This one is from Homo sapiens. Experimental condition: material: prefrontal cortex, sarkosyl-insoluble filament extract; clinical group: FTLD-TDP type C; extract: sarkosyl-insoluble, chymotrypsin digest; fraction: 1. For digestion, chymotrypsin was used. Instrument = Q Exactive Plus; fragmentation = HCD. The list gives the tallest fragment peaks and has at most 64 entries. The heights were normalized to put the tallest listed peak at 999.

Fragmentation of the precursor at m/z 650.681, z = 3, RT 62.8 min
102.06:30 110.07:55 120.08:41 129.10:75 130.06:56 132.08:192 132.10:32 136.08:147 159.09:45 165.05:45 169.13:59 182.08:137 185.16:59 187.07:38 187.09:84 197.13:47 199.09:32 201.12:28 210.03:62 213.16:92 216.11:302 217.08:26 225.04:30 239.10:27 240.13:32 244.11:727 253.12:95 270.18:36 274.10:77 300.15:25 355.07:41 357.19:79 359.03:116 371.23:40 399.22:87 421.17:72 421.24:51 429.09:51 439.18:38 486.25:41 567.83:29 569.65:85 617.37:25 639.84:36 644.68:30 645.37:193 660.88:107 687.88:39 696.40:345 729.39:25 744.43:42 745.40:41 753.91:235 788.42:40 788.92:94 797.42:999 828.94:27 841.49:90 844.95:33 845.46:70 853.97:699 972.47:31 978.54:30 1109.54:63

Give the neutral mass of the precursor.
The value is 1949.021 Da, the product of (m/z − 1.00728) and 3.

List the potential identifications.
GWLSDASVRHPVTVARAQ [very high, 99%]

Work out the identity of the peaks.
mz,ion
110.07,Imm-H
159.09,Imm-W
169.13,int. PV-CO
187.07,int. DA
197.13,int. PV
201.12,int. LS
216.11,a2+
244.11,b2+
274.10,int. SDA
357.19,b3+
371.23,int. VTVA
421.24,y8++
567.83,y10++
569.65,y16+++
617.37,y11++
644.68,precursor-H2O+++
645.37,y6+
660.88,y12++
687.88,y13-NH3++
696.40,y13++
744.43,y7+
745.40,y14-NH3++
753.91,y14++
788.42,y15-H2O++
788.92,b15++
797.42,y15++
841.49,y8+
844.95,y16-H2O++
845.46,y16-NH3++
853.97,y16++
978.54,y9+
1109.54,b10+